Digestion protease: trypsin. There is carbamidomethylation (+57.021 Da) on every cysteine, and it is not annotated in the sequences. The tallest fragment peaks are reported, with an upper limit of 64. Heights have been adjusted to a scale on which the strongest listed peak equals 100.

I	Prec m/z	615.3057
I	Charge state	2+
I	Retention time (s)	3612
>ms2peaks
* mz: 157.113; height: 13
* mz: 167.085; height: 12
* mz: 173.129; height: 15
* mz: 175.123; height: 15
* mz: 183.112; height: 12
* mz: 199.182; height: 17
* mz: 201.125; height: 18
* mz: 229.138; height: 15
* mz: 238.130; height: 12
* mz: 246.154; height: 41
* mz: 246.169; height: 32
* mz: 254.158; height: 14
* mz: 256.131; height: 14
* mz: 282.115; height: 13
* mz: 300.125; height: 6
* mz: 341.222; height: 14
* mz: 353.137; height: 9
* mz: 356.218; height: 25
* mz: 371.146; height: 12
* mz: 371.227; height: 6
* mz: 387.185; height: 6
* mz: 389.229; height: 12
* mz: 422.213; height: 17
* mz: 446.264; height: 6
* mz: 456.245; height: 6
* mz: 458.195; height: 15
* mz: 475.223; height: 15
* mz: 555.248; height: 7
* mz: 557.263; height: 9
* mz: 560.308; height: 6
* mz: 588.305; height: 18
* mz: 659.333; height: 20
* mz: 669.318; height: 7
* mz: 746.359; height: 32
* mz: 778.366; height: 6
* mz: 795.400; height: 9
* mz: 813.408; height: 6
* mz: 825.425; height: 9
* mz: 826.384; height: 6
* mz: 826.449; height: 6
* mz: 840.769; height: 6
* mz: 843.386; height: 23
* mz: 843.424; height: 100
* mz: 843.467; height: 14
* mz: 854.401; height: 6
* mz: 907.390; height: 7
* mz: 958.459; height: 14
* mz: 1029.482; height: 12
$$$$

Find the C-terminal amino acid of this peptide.
Residue: arginine (R).

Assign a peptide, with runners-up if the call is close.
LSADPSAINDAR [99%]

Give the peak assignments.
173.129: a2, 183.112: b2-H2O, 201.125: b2, 246.154: y2, 387.185: b4, 422.213: y8^2+, 458.195: y4-NH3, 475.223: y4, 588.305: y5, 659.333: y6, 746.359: y7, 825.425: y8-H2O, 826.384: y8-NH3, 843.424: y8, 958.459: y9, 1029.482: y10

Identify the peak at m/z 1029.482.
The identity of the m/z 1029.482 peak is y10: the last 10 residues (ADPSAINDAR), charge 1+.